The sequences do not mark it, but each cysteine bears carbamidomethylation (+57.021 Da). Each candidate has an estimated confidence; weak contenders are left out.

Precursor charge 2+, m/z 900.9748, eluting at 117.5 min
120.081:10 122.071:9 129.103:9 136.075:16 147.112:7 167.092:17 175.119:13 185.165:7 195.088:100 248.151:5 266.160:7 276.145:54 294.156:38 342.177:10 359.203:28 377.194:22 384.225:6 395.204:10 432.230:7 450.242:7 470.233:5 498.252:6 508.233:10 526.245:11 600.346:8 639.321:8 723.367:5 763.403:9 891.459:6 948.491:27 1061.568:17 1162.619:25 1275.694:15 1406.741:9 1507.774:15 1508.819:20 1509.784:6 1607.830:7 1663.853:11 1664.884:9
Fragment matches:
y(1) 175.119
y(3) 359.203
y(5) 600.346
y(6) 763.403
y(7) 891.459
y(8) 948.491
y(9) 1061.568
y(10) 1162.619
y(11) 1275.694
y(12) 1406.741
y(13) 1507.774
y(15) 1663.853
b(2) 195.088
b(3) 294.156
b(4) 395.204
b(5) 526.245
b(6) 639.321
y(3)-17 342.177
y(4)-17 470.233
b(3)-18 276.145
b(4)-18 377.194
b(5)-18 508.233
a(2) 167.092
a(3) 266.160
a(5) 498.252
Imm-Y 136.075
Rank 1: HGVTMLTLGQYLQPSR, 99%
Modified residues: none | Formula: C79H129N23O23S | Theoretical neutral mass: 1799.9352 Da | Matched intensity: 81% | Backbone bonds with an ion: 13 of 15 | Source protein: Lipoyl synthase (lipA, B4EV01) | Residues: 255-270 | Species: Proteus mirabilis | Precursor neutral mass: 1799.935 Da | Stretches of unproven order: L12-Q13, P14-S15

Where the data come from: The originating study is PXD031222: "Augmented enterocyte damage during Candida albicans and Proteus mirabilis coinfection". The study covers Candida albicans and Proteus mirabilis HI4320. Recorded for this sample: strain: HI4320; medium: KBM cell culture medium; treatment: none (unconditioned medium); time: 5 h. Enzyme: trypsin. Note that the instrument was Q Exactive HF.